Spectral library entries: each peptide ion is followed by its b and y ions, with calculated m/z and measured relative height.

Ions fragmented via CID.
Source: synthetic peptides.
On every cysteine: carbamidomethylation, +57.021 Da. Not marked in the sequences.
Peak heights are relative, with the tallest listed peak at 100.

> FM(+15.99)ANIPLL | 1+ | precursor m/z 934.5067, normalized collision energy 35
295.111 (2) b2
342.239 (5) y3
366.148 (2) b3
455.323 (2) y4
480.191 (7) b4
593.275 (100) b5
640.403 (1) y6
690.328 (2) b6
803.412 (17) b7

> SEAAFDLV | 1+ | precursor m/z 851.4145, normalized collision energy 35
288.119 (2) b3
359.156 (3) b4
493.266 (5) y4
506.225 (9) b5
564.303 (4) y5
621.251 (21) b6
635.340 (10) y6
734.336 (100) b7

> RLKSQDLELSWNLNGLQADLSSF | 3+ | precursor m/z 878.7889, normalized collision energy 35
253.118 (1) y2
270.192 (2) b2
340.150 (6) y3
398.287 (3) b3
421.248 (5) b7++
453.234 (4) y4
485.769 (10) b8++
542.311 (21) b9++
568.261 (6) y5
585.828 (10) b10++
613.378 (5) b5
639.298 (9) y6
678.867 (46) b11++
728.405 (27) b6
735.889 (23) b12++
767.357 (20) y7
792.431 (38) b13++
841.489 (18) b7
849.452 (44) b14++
934.505 (51) b16++
937.463 (9) y9
970.532 (2) b8
998.534 (16) b17++
1034.053 (40) b18++
1051.505 (27) y10
1083.616 (9) b9
1091.566 (67) b19++
1148.108 (90) b20++
1164.589 (8) y11
1170.648 (10) b10
1183.087 (29) y21++
1191.624 (100) b21++
1235.140 (57) b22++
1239.629 (1) y22++
1278.632 (16) y12
1464.712 (9) y13
1551.744 (8) y14
1664.828 (4) y15
1906.954 (1) y17

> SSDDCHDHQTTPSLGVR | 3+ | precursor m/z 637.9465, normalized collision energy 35
290.098 (2) b3
314.692 (9) y6++
331.209 (3) y3
365.216 (2) y7++
405.125 (3) b4
444.293 (4) y4
477.654 (5) b8++
479.769 (2) y9++
531.325 (6) y5
541.683 (38) b9++
548.299 (7) y10++
565.156 (4) b5
592.207 (24) b10++
605.812 (9) y11++
628.378 (100) y6
674.342 (7) y12++
691.257 (1) b12++
702.215 (4) b6
729.425 (20) y7
734.773 (2) b13++
754.357 (14) y13++
791.315 (5) b14++
811.871 (19) y14++
817.242 (6) b7
819.826 (3) b15++
830.473 (23) y8
869.384 (28) y15++
912.900 (2) y16++
954.301 (12) b8
958.532 (4) y9
1095.591 (1) y10

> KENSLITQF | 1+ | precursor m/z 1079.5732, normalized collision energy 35
372.188 (3) b3
395.193 (2) y3
459.220 (3) b4
508.277 (1) y4
572.304 (18) b5
621.361 (3) y5
685.388 (100) b6
708.393 (2) y6
786.436 (36) b7
822.436 (3) y7
914.494 (90) b8
951.478 (2) y8

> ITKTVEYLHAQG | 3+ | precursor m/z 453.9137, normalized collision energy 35
215.139 (15) b2
263.143 (1) y5++
272.179 (12) b5++
275.135 (3) y3
336.700 (29) b6++
343.234 (5) b3
344.674 (13) y6++
409.196 (13) y7++
412.194 (14) y4
418.232 (9) b7++
444.282 (40) b4
458.730 (4) y8++
474.774 (3) b8++
509.254 (12) y9++
525.278 (38) y5
543.350 (33) b5
573.301 (63) y10++
578.822 (24) b10++
623.825 (100) y11++
642.851 (37) b11++
672.393 (21) b6
688.341 (26) y6
817.384 (4) y7
835.456 (3) b7
1017.500 (3) y9